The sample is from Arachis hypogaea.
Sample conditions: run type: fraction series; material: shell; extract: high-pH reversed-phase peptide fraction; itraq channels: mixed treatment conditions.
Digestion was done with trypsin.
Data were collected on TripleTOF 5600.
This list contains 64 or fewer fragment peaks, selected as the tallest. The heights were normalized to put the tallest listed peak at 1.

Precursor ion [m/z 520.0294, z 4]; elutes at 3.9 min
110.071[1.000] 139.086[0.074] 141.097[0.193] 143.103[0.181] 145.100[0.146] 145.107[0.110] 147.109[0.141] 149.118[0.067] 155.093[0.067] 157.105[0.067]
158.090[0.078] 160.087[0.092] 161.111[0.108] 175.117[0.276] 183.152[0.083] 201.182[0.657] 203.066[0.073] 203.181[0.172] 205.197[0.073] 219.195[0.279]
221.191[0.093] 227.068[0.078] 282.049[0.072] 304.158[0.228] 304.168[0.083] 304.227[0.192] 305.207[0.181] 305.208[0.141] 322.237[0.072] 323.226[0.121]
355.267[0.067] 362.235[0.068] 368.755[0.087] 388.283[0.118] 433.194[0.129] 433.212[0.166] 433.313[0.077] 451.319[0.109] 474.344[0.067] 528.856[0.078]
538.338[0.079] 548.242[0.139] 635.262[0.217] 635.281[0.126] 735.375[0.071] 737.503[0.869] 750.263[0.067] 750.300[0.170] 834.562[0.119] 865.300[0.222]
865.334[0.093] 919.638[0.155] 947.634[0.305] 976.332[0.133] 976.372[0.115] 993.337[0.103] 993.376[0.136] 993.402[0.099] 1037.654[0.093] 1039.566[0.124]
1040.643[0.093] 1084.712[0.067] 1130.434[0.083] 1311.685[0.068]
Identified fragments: 175.117: y1 +R, 304.158: y2 +E, 433.212: y3 +E, 635.262: y5 +SD, 750.300: y6 +D, 865.300: y7 +D, 993.376: y8 +Q, 1130.434: y9 +H, 737.503: b1 +(itraq8)-K(itraq8), 834.562: b2 +P, 947.634: b3 +I, 1084.712: b4 +H, 362.235: b4(3+), 158.090: y1-NH3, 976.332: y8-NH3, 919.638: a3, 203.066: int(DS), 110.071: Imm-H
Peptide call: (itraq8)-K(itraq8)PIHQDDSDEER
Chance of being right: 99%
PTMs: an iTRAQ 8-plex tag on the N-terminus and an iTRAQ 8-plex tag on K1; Elemental formula: C73[13C]14H141N25[15N]2O31; Theoretical neutral mass: 2076.0697 Da; Error: +9.0 ppm; Matched intensity: 44%; Cleavages seen: 10 of 11; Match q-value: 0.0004; From protein: Acetyltransferase component of pyruvate dehydrogenase complex (Ahy_B09g098673, A0A444XRV9); Location: 179-190; Organism: Arachis hypogaea